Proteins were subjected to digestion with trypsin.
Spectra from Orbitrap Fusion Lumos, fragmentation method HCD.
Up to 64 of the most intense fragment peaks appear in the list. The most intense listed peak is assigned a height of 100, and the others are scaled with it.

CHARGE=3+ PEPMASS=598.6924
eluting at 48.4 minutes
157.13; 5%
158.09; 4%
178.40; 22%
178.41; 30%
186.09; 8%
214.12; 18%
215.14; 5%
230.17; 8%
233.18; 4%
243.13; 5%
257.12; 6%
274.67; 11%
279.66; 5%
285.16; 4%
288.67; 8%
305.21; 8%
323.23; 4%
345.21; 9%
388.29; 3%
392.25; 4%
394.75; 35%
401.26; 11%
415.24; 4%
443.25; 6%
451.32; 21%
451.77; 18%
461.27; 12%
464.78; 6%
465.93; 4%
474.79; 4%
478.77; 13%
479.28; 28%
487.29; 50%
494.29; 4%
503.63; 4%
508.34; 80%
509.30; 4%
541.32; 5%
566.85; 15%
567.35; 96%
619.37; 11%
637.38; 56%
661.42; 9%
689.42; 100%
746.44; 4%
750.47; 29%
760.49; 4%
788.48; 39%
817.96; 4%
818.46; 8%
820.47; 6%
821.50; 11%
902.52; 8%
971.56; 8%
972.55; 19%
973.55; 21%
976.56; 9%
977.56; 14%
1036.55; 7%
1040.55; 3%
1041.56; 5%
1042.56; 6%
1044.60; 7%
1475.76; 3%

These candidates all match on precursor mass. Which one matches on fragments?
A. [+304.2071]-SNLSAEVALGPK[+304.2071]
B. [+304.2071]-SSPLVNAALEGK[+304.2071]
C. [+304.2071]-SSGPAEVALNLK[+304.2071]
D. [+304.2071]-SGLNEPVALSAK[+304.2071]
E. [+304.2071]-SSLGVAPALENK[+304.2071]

B. The b and y ion matches total 3 for A, 11 for B, 3 for C, 2 for D and 3 for E.

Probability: 99%
Peak labels: 158.09: NA-CO internal; 186.09: NA internal; 214.12: VN internal; 215.14: LE-CO internal; 243.13: LE internal; 257.12: NAA internal; 285.16: VNA internal; 305.21: whole tag; 392.25: b1; 451.32: y1; 461.27: b2-H2O; 479.28: b2; 508.34: y2; 619.37: y3-H2O; 637.38: y3; 661.42: a4; 689.42: b4; 750.47: y4; 760.49: a5; 788.48: b5; 821.50: y5; 902.52: b6; 1044.60: b8